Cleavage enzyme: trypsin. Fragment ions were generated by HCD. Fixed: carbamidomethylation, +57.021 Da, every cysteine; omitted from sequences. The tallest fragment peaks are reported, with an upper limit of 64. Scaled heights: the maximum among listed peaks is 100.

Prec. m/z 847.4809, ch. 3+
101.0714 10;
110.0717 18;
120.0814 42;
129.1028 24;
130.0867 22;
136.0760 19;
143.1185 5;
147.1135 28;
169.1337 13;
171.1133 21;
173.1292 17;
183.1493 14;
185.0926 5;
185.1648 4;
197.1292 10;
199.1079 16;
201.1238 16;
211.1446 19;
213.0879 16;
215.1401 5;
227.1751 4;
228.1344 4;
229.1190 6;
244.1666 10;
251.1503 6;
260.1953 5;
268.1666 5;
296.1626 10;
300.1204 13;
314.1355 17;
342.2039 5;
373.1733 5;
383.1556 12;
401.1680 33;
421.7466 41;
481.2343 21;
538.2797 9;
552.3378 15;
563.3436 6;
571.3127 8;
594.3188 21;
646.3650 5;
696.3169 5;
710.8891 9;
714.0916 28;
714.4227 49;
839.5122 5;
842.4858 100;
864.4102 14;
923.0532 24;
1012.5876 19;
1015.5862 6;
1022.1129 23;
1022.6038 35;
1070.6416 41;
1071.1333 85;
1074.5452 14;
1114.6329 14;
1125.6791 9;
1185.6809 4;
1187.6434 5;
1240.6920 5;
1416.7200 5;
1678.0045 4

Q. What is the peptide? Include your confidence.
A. TPDSPPTPAPLLLDLGIPVGQRSAK
Confidence in the match: 98%

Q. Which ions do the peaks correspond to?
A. [(147.1135, "y1"), (646.3650, "y6"), (842.4858, "y8"), (421.7466, "y8++"), (1012.5876, "y10"), (1125.6791, "y11"), (563.3436, "y11++"), (1240.6920, "y12"), (923.0532, "y18++"), (1022.1129, "y20++"), (1070.6416, "y21++"), (199.1079, "b2"), (314.1355, "b3"), (401.1680, "b4"), (696.3169, "b7"), (864.4102, "b9"), (1074.5452, "b11"), (1187.6434, "b12"), (129.1028, "y1-H2O"), (130.0867, "y1-NH3"), (201.1238, "y2-NH3"), (383.1556, "b4-H2O"), (171.1133, "a2"), (373.1733, "a4"), (169.1337, "PV-CO internal"), (183.1493, "PL-CO internal"), (185.0926, "SP internal"), (197.1292, "PV internal"), (211.1446, "PL internal"), (213.0879, "PD internal"), (227.1751, "LL internal"), (229.1190, "LD internal"), (268.1666, "GIP internal"), (296.1626, "PPT internal"), (300.1204, "PDS internal"), (342.2039, "LLD internal"), (552.3378, "PLLLD internal"), (101.0714, "imm Q")]

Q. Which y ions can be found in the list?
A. y1, y6, y8, y10, y11, y12, y18, y20 and y21.